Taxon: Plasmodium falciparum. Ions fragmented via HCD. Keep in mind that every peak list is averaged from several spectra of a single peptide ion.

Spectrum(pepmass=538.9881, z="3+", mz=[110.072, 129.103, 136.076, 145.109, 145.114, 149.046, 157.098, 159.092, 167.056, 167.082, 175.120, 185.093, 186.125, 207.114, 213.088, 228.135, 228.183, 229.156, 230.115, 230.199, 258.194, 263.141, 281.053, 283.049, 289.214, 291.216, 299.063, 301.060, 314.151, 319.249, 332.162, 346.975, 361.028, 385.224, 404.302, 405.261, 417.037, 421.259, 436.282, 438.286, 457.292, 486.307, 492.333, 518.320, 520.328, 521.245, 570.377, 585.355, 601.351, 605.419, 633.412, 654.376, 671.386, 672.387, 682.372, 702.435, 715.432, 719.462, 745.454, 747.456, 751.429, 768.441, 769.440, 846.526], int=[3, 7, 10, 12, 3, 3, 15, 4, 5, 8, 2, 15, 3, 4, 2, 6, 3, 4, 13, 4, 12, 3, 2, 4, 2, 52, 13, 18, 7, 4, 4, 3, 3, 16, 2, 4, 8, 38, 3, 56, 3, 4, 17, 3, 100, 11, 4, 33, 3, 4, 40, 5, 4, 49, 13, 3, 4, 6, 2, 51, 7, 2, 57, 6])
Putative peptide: (+144.10)-IYVINVPSFFK(+144.10)
Match probability: 0.99
Could also be: none found
Theoretical neutral mass: 1613.9425 Da; Stretches of unproven order: none
Fragment annotation: imm. Y 136.076, intact tag 145.109, PS-CO internal 157.098, PS-H2O internal 167.082, PS internal 185.093, IN internal 228.135, a1+ 230.199, b1+ 258.194, YV internal 263.141, y1+ 291.216, PSF-H2O internal 314.151, PSF internal 332.162, y5++ 385.224, b2+ 421.259, y2+ 438.286, a3+ 492.333, b3+ 520.328, y3+ 585.355, a4+ 605.419, b4+ 633.412, y4-H2O+ 654.376, y4+ 672.387, a5+ 719.462, b5+ 747.456, y5-H2O+ 751.429, y5+ 769.440, b6+ 846.526